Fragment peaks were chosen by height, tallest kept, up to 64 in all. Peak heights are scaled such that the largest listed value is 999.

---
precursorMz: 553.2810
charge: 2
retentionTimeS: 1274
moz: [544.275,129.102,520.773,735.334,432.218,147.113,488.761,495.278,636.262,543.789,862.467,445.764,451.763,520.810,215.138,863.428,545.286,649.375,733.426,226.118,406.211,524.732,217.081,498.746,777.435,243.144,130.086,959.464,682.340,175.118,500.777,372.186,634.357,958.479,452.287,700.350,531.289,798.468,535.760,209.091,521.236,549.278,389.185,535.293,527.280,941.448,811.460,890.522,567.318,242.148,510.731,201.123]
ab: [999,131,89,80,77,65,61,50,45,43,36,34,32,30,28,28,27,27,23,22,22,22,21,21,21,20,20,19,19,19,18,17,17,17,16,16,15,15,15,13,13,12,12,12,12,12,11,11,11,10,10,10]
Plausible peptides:
1) ELKVDDQMK [firm, 99%]
PTMs: none; Chemical formula: C46H80N12O17S; Calculated mass: 1104.5485 Da; Precursor mass error: -1.0 ppm; Intensity explained: 68%
Identified fragments: y1 = 147.113; y3 = 406.211; y4 = 521.236; y5 = 636.262; y6 = 735.334; y7 = 863.428; y7(2+) = 432.218; y8(2+) = 488.761; b6 = 700.350; y1-H2O = 129.102; y1-NH3 = 130.086; y3-NH3 = 389.185; b4-H2O = 452.287; b5-H2O = 567.318; b6-H2O = 682.340; a2 = 215.138; parent-H2O(2+) = 544.275

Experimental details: Sample conditions: run type: standard. The experiment used HCD for fragmentation. No biological sample was used; the peptides were synthesised.